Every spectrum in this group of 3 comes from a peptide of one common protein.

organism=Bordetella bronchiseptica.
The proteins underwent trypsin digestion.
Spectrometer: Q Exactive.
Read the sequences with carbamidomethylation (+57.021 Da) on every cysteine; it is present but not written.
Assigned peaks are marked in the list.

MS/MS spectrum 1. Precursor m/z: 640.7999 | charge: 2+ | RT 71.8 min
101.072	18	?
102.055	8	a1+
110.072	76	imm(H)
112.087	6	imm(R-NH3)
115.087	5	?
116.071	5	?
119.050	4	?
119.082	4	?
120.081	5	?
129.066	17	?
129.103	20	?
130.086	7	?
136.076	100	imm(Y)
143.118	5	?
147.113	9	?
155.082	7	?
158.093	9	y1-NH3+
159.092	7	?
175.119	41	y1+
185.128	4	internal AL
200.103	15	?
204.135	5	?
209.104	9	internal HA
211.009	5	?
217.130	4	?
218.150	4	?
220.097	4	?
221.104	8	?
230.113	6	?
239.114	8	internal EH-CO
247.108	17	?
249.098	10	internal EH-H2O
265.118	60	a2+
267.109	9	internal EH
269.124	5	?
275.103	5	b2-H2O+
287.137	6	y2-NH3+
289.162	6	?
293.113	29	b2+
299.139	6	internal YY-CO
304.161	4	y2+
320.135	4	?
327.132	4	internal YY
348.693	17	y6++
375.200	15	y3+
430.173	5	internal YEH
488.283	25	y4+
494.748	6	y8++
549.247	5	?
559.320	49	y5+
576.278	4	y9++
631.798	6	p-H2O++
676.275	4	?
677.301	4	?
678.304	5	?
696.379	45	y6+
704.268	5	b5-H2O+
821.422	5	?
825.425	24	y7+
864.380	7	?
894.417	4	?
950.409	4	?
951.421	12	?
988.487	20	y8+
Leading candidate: EYYEHALAER
Estimated probability: 99%
Could also be: none

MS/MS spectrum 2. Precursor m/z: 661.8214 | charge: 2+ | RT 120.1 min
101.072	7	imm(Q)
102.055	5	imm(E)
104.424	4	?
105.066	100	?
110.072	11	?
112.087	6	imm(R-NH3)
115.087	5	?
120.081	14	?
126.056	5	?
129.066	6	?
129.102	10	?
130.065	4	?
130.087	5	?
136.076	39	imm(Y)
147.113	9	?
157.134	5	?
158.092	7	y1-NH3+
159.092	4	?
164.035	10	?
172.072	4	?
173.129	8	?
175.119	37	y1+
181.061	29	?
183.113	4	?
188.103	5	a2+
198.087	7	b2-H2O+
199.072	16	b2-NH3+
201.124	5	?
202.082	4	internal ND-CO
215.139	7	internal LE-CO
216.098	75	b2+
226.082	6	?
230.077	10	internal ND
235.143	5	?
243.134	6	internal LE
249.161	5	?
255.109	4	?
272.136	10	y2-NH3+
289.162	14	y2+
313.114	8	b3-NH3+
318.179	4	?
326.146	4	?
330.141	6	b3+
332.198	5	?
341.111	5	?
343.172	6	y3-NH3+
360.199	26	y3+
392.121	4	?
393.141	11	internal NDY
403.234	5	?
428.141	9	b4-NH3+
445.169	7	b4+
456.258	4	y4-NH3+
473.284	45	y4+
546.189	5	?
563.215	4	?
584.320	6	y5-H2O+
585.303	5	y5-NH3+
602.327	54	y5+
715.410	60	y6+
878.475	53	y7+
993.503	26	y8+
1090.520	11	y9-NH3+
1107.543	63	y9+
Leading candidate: SQNDYLELANR
Estimated probability: 99%
Could also be: none

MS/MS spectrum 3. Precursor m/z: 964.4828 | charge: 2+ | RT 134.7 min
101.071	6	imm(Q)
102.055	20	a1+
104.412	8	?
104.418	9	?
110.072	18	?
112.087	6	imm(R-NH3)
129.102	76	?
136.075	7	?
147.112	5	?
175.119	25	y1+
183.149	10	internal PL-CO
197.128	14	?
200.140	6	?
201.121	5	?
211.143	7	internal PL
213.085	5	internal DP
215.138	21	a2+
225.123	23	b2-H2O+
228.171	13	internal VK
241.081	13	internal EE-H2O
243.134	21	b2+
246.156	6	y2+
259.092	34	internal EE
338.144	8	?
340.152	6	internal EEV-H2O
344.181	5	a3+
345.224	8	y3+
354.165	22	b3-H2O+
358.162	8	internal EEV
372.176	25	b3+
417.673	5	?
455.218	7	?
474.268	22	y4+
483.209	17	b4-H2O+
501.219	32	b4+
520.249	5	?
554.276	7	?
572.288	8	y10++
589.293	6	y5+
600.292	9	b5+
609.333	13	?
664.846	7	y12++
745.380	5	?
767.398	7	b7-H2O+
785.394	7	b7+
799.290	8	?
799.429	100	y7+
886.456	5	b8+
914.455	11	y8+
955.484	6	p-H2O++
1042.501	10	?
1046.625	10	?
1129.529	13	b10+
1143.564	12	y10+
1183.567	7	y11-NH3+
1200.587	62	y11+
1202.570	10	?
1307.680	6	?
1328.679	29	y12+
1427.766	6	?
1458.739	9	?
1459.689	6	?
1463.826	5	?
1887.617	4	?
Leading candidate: ELEEVKGTQDPLDEVAR
Estimated probability: 99%
Could also be: none

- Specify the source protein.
  ATPase, AFG1 family (L490_3434, A0ABR4RDR3).

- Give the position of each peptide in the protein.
  EYYEHALAER (5-14), ELEEVKGTQDPLDEVAR (101-117), SQNDYLELANR (269-279).

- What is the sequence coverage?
  Of 363 residues, they cover 38 (10%).